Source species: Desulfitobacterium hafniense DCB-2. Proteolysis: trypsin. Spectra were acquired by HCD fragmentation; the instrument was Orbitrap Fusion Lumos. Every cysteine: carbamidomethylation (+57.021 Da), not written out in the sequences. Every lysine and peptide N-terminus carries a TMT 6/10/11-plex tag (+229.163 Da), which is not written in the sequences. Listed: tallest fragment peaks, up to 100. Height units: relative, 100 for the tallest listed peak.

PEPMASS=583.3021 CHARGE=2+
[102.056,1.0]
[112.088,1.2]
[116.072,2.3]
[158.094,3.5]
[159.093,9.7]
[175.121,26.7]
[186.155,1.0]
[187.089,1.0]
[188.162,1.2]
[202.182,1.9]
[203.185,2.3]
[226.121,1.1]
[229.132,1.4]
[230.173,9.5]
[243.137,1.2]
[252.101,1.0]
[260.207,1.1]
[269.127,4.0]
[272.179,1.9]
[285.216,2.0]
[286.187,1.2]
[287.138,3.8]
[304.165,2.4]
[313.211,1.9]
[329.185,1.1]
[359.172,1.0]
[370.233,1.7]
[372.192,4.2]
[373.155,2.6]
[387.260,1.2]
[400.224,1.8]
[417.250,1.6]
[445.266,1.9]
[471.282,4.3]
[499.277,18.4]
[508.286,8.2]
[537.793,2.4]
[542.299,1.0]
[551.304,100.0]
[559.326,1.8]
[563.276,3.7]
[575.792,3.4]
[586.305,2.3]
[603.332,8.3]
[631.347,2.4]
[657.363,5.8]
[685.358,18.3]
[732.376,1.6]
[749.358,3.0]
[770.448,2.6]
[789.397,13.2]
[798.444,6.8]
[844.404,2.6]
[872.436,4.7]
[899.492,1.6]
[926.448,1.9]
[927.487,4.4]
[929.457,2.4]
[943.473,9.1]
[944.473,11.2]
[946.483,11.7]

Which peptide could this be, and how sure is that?
M(ox)GEWIER
Estimated probability: 99%
Other candidates: none found

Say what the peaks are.
m/z 102.056: imm(E)
m/z 112.088: imm(R-NH3)
m/z 158.094: y1-NH3
m/z 159.093: imm(W)
m/z 175.121: y1
m/z 230.173: intact tag
m/z 287.138: y2-NH3
m/z 304.165: y2
m/z 370.233: b2-CH4SO
m/z 373.155: internal GEW
m/z 400.224: y3-NH3
m/z 417.250: y3
m/z 499.277: b3-CH4SO
m/z 551.304: prec-CH4SO^2
m/z 563.276: b3
m/z 586.305: y4-NH3
m/z 603.332: y4
m/z 685.358: b4-CH4SO
m/z 732.376: y5
m/z 749.358: b4
m/z 789.397: y6
m/z 798.444: b5-CH4SO
m/z 927.487: b6-CH4SO

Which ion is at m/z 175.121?
That peak, m/z 175.121, is y1: the last residue (R), charge 1+.

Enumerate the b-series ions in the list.
b3 and b4.

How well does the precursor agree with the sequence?
Calculated m/z: 583.2973; error: +8.2 ppm.